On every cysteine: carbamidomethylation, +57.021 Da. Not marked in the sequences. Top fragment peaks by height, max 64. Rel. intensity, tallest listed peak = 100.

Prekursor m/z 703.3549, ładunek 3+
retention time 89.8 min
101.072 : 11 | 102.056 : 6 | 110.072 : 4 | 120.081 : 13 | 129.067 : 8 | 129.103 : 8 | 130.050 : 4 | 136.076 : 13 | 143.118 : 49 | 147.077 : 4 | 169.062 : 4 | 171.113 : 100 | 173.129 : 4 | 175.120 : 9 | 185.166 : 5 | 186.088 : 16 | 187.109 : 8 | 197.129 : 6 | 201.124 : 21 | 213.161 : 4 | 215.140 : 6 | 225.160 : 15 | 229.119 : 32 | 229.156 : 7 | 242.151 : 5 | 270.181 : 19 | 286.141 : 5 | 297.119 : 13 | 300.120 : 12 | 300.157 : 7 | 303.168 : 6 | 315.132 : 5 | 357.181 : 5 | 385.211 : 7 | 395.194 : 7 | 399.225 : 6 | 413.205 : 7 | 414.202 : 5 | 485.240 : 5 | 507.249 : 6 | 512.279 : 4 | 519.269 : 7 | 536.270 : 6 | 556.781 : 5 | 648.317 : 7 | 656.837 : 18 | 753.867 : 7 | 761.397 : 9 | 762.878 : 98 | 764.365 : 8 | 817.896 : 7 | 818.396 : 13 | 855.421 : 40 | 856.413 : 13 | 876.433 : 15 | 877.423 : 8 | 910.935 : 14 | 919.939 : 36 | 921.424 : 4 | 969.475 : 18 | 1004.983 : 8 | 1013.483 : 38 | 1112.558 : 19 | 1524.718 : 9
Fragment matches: y1 at 175.120, y4 at 519.269, y5 at 648.317, y6 at 761.397, y7 at 876.433, y8 at 1013.483, y8(2+) at 507.249, y9 at 1112.558, y9(2+) at 556.781, y11(2+) at 656.837, y13(2+) at 762.878, y15(2+) at 855.421, y16(2+) at 919.939, y17(2+) at 969.475, y18(2+) at 1004.983, b2 at 171.113, b3 at 270.181, b4 at 399.225, y13-18(2+) at 753.867, y14-18(2+) at 817.896, y14-17(2+) at 818.396, y16-18(2+) at 910.935, a2 at 143.118, internal SI-28 at 173.129, internal IV-28 at 185.166, internal GQ at 186.088, internal SI at 201.124, internal IV at 213.161, internal VE at 229.119, internal VEG at 286.141, internal EGQ-18 at 297.119, internal PDS at 300.120, internal AVE at 300.157, internal EGQ at 315.132, internal PDSI at 413.205, internal VEGQ at 414.202, Imm-Q at 101.072, Imm-E at 102.056, Imm-H at 110.072
Call: VAVEGQPDSIVHDIENMVR
Chance of being right: 99%
Modifications: none; Chemical formula: C89H146N26O31S; Calculated monoisotopic mass: 2107.0368 Da; Explained intensity: 79%; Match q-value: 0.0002; Precursor neutral mass: 2107.043 Da; Order not fixed by the main ion series: G5-Q6, P7-D8, S9-I10, N16-V18

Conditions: Source organism: Marchantia polymorpha. Streptavidin or Myc-Trap pulldown, on-bead trypsin digestion, stage-tip desalting; nanoLC C18 (EASY-nLC) coupled to Q Exactive (Plus), DDA Top10/Top15 HCD. Enzyme used for proteolysis: trypsin. Spectra were recorded on Q Exactive using HCD fragmentation.